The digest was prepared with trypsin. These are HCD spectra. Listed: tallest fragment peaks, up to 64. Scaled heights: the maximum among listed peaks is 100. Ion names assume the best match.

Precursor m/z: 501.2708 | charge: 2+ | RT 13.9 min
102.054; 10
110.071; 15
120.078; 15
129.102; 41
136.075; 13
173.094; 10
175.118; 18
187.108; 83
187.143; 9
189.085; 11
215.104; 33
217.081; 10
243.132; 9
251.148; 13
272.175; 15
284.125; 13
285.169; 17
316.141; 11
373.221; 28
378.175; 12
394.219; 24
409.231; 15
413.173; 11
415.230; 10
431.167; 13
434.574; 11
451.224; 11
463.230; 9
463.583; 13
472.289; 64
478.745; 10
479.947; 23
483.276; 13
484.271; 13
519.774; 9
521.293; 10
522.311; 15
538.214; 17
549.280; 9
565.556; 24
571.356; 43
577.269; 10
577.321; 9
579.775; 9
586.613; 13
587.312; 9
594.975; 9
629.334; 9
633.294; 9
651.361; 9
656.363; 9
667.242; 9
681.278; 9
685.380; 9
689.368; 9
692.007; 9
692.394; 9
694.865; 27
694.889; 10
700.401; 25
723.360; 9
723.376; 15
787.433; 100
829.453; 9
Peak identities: y1 (175.118), y2 (272.175), y3 (373.221), y4 (472.289), y5 (571.356), y6 (700.401), y7 (787.433), y7 2+ (394.219), b2 (215.104), b3-H2O (284.125), b4-H2O (413.173), a2 (187.108), internal SE-CO (189.085), internal SE (217.081), imm E (102.054)
Leading candidate: DVSEVVTPR [99%]
Modifications: none; Chemical formula: C42H72N12O16; Calculated mass: 1000.5189 Da; Mass error: +8.1 ppm; Intensity explained: 45%; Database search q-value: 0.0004; Observed mass: 1000.527 Da